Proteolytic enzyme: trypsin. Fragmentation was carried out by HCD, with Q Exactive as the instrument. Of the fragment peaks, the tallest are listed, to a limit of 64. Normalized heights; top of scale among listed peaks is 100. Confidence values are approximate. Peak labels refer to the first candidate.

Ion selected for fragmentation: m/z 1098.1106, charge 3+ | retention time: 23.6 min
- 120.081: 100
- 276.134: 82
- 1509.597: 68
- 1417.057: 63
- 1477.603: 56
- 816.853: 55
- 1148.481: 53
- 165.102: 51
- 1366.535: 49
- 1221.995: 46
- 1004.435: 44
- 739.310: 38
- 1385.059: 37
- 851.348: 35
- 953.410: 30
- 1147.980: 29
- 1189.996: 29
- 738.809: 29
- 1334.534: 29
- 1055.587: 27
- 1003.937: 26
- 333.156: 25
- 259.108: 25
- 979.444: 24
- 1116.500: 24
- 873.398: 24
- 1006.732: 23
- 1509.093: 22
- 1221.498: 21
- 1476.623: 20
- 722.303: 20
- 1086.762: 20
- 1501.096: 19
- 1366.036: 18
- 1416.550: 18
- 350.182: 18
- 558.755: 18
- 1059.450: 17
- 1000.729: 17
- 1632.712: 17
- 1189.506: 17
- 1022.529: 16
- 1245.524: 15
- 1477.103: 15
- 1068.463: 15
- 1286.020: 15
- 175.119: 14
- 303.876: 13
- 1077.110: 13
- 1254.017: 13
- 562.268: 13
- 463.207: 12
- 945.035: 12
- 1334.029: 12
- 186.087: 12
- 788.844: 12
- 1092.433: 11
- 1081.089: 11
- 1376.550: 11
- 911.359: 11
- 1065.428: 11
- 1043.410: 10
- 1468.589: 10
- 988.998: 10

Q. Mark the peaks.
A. {"y(1)": 175.119, "y(3)": 463.207, "y(7)": 979.444, "y(8)": 1116.500, "y(8)²⁺": 558.755, "y(9)": 1245.524, "y(11)": 1476.623, "y(11)²⁺": 738.809, "y(13)": 1632.712, "y(13)²⁺": 816.853, "y(14)²⁺": 873.398, "y(15)²⁺": 953.410, "y(16)²⁺": 1003.937, "y(18)²⁺": 1147.980, "y(22)²⁺": 1416.550, "y(24)²⁺": 1509.093, "b(2)": 276.134, "b(3)": 333.156, "b(5)": 562.268, "b(6)": 722.303, "b(7)": 851.348, "b(20)²⁺": 1221.498, "b(21)²⁺": 1286.020, "b(22)²⁺": 1366.036, "y(17)-NH3²⁺": 1059.450, "y(24)-CH4SO²⁺": 1477.103, "b(2)-NH3": 259.108, "parent-NH3³⁺": 1092.433, "internal-QG": 186.087, "imm. F": 120.081, "y(11)²⁺+i": 739.310, "y(16)²⁺+i": 1004.435, "y(18)²⁺+i": 1148.481, "b(20)²⁺+i": 1221.995, "b(22)²⁺+i": 1366.535, "y(24)²⁺+i": 1509.597}

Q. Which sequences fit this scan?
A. FQGQTC(cam)EM(ox)C(cam)QTC(cam)LGVC(cam)AEHKEC(cam)VQC(cam)R
Reliability: 99%
Other contenders: n/a

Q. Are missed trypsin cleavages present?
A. Yes, 1: after K20.

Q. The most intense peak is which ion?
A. m/z 120.081 represents imm. F, namely the immonium ion of phenylalanine.

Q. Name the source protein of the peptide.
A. Integrin beta-1 (ITGB1, P05556), residues 625 to 650.